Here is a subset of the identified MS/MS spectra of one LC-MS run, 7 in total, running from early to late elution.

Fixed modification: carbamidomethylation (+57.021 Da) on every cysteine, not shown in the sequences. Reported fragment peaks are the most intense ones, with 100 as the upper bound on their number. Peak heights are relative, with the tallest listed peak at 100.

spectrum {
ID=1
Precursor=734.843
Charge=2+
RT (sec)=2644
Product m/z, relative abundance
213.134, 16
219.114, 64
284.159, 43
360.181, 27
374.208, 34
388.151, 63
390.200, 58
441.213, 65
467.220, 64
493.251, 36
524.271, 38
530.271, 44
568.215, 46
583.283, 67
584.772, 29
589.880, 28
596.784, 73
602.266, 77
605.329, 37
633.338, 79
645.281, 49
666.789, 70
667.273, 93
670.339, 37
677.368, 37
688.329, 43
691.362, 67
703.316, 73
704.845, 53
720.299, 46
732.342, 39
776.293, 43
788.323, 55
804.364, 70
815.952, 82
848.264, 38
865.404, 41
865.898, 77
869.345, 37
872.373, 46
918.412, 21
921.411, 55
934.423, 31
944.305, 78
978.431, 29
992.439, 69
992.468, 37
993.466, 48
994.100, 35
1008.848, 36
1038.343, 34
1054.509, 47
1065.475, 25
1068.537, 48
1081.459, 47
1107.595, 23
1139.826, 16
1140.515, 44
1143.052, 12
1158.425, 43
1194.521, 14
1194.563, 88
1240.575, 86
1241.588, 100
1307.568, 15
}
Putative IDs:
1. EVTFADDSITDQK, probability 90%
Fragment annotation:
390.20  y3
691.36  y6
921.41  y8
992.44  y9
1240.58  y11
978.43  b9
1194.52  b11
530.27  b5-H2O
645.28  b6-H2O
1241.59  y11 isotope

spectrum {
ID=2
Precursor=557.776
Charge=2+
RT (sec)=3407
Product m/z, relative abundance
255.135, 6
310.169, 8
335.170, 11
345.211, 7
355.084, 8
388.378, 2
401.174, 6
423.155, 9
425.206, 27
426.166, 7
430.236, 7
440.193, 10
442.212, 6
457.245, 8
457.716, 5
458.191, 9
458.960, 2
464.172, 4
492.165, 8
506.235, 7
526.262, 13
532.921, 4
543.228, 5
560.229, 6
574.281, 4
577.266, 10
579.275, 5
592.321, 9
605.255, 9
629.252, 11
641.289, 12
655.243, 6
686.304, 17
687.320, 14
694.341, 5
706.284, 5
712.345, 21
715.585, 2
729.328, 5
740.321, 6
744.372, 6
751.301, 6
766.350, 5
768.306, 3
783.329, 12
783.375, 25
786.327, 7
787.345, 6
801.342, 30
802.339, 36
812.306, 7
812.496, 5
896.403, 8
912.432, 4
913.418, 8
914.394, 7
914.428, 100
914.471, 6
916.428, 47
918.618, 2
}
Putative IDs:
1. SILDNDFYK, probability 98%
Fragment annotation:
457.25  y3
801.34  y6
401.17  y6++
914.43  y7
457.72  y7++
783.33  y6-H2O
426.17  int. DFY
458.19  int. LDND

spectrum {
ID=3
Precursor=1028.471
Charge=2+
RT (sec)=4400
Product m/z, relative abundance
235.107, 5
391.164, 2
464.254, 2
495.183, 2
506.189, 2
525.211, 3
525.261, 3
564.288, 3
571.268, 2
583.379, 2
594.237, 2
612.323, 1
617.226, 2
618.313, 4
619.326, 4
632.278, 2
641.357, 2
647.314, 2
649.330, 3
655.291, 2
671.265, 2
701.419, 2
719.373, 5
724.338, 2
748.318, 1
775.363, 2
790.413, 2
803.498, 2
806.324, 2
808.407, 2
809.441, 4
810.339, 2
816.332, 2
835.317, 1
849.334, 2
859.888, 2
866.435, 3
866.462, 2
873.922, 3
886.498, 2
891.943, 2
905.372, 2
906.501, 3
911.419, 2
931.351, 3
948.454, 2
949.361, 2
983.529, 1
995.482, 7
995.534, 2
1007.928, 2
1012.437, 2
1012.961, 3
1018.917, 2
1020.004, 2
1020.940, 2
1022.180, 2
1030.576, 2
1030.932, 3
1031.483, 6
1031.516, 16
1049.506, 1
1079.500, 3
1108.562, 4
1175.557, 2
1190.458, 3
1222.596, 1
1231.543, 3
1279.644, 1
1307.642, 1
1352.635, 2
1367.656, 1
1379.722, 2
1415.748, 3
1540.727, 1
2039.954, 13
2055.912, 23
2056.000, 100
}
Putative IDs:
1. AYSSDFYNLEFTDTNLR, probability 90%
Fragment annotation:
618.31  y5
719.37  y6
866.44  y7
995.48  y8
1108.56  y9
1222.60  y10
911.42  y15++
235.11  b2
671.27  b6
1367.66  y11-H2O
391.16  b4-H2O
506.19  b5-H2O
931.35  b8-NH3

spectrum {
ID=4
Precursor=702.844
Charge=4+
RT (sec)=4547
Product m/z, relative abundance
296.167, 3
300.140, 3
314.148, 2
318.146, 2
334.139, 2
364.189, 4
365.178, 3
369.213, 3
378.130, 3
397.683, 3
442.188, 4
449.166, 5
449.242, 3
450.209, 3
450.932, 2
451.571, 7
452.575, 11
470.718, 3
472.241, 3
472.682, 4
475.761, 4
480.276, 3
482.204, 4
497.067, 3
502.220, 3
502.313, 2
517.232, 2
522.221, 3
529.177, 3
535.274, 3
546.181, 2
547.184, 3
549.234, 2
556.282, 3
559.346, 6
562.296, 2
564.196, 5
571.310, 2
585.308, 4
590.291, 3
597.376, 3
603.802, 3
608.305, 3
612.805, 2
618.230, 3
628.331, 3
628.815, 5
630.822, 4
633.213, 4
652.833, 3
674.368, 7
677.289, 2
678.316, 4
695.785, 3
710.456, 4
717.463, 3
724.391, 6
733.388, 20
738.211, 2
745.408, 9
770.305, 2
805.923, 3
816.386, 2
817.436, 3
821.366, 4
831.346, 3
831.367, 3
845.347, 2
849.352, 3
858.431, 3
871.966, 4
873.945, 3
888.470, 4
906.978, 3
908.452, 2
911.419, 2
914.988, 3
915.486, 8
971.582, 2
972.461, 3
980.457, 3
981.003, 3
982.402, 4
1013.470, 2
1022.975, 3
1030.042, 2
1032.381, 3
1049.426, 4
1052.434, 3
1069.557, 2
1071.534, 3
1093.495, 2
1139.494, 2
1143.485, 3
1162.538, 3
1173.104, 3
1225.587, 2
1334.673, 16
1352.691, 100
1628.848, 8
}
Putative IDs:
1. ADFDDVSVMSLYLPSGTNIDRLDHK, probability 90%
Fragment annotation:
628.33  y11++
1352.69  y12
451.57  y12+++
733.39  y13++
1628.85  y14
914.99  y16++
1030.04  y18++
334.14  b3
449.17  b4
564.20  b5
849.35  b8
1334.67  y12-H2O
724.39  y13-H2O++
805.92  y14-H2O++
546.18  b5-H2O
831.35  b8-H2O
1049.43  b10-H2O
821.37  a8
364.19  int. SLY
378.13  int. DFD

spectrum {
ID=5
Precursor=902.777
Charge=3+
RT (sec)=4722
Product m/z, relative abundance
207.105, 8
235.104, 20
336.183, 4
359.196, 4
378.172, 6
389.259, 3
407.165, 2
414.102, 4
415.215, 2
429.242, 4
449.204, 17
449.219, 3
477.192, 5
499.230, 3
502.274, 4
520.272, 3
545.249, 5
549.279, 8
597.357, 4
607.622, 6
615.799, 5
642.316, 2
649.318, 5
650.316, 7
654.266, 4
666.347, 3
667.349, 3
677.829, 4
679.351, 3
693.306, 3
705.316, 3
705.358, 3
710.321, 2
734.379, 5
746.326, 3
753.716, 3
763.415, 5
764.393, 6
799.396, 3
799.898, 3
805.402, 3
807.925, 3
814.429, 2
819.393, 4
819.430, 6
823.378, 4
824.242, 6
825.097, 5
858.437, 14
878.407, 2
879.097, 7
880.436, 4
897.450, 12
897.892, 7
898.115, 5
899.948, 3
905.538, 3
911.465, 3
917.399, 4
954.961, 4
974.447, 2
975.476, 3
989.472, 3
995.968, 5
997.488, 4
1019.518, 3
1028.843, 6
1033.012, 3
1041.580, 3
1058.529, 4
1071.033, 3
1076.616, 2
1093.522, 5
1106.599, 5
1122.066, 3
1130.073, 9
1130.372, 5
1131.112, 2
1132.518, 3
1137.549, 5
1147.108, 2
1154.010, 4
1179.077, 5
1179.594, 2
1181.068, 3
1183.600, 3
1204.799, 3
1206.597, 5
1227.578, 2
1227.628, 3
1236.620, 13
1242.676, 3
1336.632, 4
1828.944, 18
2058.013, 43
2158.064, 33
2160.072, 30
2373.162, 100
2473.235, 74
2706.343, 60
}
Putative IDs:
1. AYVDVTDNLTFLKDNSFIWTSEK, probability 99%
Fragment annotation:
650.32  y5
997.49  y8
677.83  y11++
734.38  y12++
807.93  y13++
858.44  y14++
1828.94  y15
2058.01  y17
2373.16  y20
1236.62  y21++
879.10  y22+++
235.10  b2
449.20  b4
649.32  b6
1122.07  b19++
1093.52  y9-H2O
1336.63  y11-H2O
799.40  y13-NH3++
1071.03  y18-H2O++
1227.63  y21-H2O++
746.33  b7-H2O
974.45  b9-NH3
2706.34  parent
799.90  y13-NH3++ isotope

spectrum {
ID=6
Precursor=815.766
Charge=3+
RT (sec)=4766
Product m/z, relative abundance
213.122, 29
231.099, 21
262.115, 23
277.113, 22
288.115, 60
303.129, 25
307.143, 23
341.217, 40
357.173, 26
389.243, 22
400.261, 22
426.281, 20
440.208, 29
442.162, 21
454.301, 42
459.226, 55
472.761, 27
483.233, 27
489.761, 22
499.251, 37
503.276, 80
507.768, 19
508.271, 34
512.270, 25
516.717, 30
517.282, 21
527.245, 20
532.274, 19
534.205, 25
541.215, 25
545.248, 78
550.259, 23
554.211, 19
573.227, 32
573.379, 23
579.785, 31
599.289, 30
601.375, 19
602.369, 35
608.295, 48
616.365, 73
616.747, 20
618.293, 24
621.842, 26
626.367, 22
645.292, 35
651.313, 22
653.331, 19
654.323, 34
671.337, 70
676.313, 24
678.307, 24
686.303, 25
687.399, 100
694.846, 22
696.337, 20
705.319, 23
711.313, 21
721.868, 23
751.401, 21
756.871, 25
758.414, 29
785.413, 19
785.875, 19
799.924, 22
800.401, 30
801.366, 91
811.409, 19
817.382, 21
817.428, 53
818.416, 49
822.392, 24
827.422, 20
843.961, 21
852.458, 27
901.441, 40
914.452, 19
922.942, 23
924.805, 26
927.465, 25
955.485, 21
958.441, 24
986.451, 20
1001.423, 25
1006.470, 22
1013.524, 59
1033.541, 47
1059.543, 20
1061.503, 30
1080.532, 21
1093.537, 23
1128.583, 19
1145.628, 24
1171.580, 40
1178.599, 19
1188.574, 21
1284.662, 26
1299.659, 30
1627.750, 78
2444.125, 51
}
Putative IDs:
1. LLNLFSNETILENQEAINELK, probability 90%
Fragment annotation:
389.24  y3
503.28  y4
616.37  y5
687.40  y6
472.76  y8++
341.22  b3
454.30  b4
601.38  b5
1145.63  b10
927.47  y8-NH3
785.41  b7-NH3
914.45  b8-NH3
1128.58  b10-NH3
573.38  a5

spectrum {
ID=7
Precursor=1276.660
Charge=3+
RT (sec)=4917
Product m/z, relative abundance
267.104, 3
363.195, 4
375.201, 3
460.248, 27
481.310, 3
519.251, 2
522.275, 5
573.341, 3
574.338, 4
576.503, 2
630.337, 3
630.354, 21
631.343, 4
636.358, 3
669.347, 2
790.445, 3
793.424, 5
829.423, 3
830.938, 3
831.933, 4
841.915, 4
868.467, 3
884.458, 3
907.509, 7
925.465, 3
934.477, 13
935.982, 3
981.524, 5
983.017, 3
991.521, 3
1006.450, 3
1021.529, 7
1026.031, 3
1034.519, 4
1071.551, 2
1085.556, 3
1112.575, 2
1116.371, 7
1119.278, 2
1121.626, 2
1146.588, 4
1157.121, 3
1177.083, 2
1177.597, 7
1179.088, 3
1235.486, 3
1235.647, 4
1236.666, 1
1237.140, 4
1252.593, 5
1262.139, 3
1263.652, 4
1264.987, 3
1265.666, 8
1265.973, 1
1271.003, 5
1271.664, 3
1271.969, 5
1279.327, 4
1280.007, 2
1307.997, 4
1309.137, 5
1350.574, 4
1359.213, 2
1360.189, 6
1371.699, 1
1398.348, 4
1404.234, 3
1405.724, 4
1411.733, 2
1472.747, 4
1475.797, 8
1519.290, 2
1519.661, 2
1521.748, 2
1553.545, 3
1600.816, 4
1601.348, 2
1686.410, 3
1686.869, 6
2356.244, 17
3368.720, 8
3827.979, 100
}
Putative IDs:
1. NLFFIYKDAPFDPNIALSTGQGLQGVDIYGLPSTR, probability 90%
Fragment annotation:
363.20  y3
460.25  y4
573.34  y5
630.35  y6
793.42  y7
1021.53  y9
1475.80  y14
830.94  y16++
981.52  y19++
375.20  b3
522.28  b4
1112.58  b9
841.92  b14++
1177.08  b21++
1262.14  b23++
1404.23  b26++
3368.72  b31
925.47  b16-NH3++
1271.00  parent-NH3+++
3827.98  parent

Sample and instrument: The biological source of the sample is Flavobacterium johnsoniae. Sample details: medium: CYE medium. Proteolytic enzyme: trypsin. Acquisition was done on timsTOF Pro.